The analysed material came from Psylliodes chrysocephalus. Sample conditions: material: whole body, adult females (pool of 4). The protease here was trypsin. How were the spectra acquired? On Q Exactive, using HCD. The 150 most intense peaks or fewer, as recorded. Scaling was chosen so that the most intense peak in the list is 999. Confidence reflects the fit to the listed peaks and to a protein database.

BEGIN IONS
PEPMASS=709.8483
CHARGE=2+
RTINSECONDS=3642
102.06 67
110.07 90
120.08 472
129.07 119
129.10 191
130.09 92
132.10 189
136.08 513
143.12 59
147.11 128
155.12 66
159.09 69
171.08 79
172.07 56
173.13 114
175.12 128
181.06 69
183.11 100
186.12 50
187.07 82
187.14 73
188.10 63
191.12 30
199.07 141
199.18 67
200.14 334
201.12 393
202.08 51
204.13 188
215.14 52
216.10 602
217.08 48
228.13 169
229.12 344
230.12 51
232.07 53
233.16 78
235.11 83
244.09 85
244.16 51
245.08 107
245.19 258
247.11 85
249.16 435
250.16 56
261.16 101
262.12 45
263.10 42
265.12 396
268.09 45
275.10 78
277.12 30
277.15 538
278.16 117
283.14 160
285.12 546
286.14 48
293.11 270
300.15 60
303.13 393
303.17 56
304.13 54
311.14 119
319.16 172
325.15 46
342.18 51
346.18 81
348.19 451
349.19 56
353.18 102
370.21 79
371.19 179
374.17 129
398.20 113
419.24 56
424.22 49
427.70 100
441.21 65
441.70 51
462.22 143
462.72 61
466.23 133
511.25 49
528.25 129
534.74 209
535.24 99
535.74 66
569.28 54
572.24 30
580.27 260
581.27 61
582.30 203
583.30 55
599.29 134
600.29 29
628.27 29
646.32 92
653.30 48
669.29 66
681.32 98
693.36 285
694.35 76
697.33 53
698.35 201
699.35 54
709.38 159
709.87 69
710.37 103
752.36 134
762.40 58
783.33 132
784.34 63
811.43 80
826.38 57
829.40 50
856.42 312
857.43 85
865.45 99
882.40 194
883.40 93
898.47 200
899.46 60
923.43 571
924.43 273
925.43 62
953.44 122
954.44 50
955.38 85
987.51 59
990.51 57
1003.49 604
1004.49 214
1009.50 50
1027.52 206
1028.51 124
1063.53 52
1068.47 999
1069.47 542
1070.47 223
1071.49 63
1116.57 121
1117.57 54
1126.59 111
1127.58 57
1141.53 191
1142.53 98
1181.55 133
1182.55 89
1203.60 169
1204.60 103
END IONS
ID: TNSIFYLNFDGK, secure, 99%
Bonds covered: 10 of 11; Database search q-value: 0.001; Residues whose order the peaks leave open: T1-N2
Peak identities: 120.08 [imm(F)], 129.10 [y1-H2O], 130.09 [y1-NH3], 136.08 [imm(Y)], 147.11 [y1], 186.12 [y2-H2O], 188.10 [a2], 199.07 [b2-NH3], 204.13 [y2], 216.10 [b2], 285.12 [b3-H2O], 303.13 [b3], 304.13 [b3 isotope], 319.16 [y3], 348.19 [internal-SIF], 349.19 [internal-SIF isotope], 398.20 [b4-H2O], 424.22 [internal-IFY], 466.23 [y4], 511.25 [internal-SIFY], 580.27 [y5], 581.27 [y5 isotope], 693.36 [y6], 856.42 [y7], 857.43 [y7 isotope], 1003.49 [y8], 1004.49 [y8 isotope], 1116.57 [y9], 1117.57 [y9 isotope], 1203.60 [y10], 1204.60 [y10 isotope]